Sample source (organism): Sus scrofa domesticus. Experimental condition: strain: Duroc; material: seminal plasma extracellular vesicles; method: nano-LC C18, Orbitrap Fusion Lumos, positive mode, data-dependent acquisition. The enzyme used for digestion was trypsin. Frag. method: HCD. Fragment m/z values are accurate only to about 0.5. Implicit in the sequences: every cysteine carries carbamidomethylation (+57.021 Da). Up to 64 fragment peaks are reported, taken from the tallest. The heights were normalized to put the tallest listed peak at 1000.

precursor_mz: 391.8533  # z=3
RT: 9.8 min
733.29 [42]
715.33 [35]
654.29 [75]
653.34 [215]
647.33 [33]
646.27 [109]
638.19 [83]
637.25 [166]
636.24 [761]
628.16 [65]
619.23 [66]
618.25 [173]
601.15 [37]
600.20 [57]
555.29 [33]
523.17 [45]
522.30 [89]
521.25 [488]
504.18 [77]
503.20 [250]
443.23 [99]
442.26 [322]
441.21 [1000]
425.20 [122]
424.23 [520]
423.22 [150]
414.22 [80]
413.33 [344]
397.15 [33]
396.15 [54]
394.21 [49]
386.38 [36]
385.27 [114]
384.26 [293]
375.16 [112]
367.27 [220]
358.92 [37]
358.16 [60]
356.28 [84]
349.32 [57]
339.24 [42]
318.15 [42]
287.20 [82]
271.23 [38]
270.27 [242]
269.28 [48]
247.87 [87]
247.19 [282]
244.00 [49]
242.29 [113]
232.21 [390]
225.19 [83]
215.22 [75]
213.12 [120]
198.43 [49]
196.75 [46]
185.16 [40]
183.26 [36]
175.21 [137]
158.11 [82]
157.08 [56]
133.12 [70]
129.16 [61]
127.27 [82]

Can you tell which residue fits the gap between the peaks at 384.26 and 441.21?
Taking the difference yields 56.95, in agreement with glycine (G), residue mass 57.02.

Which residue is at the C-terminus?
R (arginine).

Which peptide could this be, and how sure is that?
1. RINGPDECGR | 0.99

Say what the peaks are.
175.21 → y1 +R
232.21 → y2 +G
521.25 → y4 +EC
636.24 → y5 +D
733.29 → y6 +P
384.26 → b3 +RIN
441.21 → b4 +G
653.34 → b6 +PD
158.11 → y1-NH3
375.16 → y3-NH3
503.20 → y4-H2O
618.25 → y5-H2O
715.33 → y6-H2O
423.22 → b4-H2O
424.23 → b4-NH3
129.16 → a1
242.29 → a2
356.28 → a3
413.33 → a4
367.27 → y6^2 or b3-NH3
425.20 → b4-NH3 isotope
442.26 → b4 isotope
522.30 → y4 isotope
637.25 → y5 isotope
654.29 → b6 isotope